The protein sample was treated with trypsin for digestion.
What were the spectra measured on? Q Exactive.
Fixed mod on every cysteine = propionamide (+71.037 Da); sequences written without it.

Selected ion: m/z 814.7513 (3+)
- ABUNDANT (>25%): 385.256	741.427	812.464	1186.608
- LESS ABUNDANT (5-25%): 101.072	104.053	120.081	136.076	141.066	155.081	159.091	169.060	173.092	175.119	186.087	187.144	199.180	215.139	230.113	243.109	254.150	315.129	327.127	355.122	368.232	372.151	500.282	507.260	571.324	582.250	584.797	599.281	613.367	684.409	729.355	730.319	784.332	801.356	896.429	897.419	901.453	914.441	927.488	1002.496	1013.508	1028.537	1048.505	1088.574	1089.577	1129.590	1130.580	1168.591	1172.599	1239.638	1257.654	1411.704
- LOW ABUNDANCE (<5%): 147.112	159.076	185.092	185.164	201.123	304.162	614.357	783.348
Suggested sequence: ANGEQVMAIVATAGTTDAGAIDPLR
Confidence in the match: almost certain
Modified residues: none
Monoisotopic mass: 2441.2220 Da
Mass error: +4.1 ppm
Share of listed intensity explained: 75%
Backbone bonds with an ion: 20 of 24
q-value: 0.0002
Identified fragments: 175.119 y1 +R | 385.256 y3 +PL | 500.282 y4 +D | 613.367 y5 +I | 684.409 y6 +A | 741.427 y7 +G | 812.464 y8 +A | 927.488 y9 +D | 1028.537 y10 +T | 1129.590 y11 +T | 1186.608 y12 +G | 1257.654 y13 +A | 186.087 b2 +AN | 243.109 b3 +G | 372.151 b4 +E | 599.281 b6 +QV | 730.319 b7 +M | 801.356 b8 +A | 914.441 b9 +I | 1013.508 b10 +V | 368.232 y3-NH3 | 1168.591 y12-H2O | 584.797 y12-H2O++ | 1239.638 y13-H2O | 169.060 b2-NH3 | 355.122 b4-NH3 | 582.250 b6-NH3 | 783.348 b8-H2O | 784.332 b8-NH3 | 896.429 b9-H2O | 897.419 b9-NH3 | 141.066 int. GT-H2O | 155.081 int. AT-H2O | 159.076 int. GT | 173.092 int. AT | 230.113 int. TAG | 315.129 int. GEQ | 101.072 imm. Q | 104.053 imm. M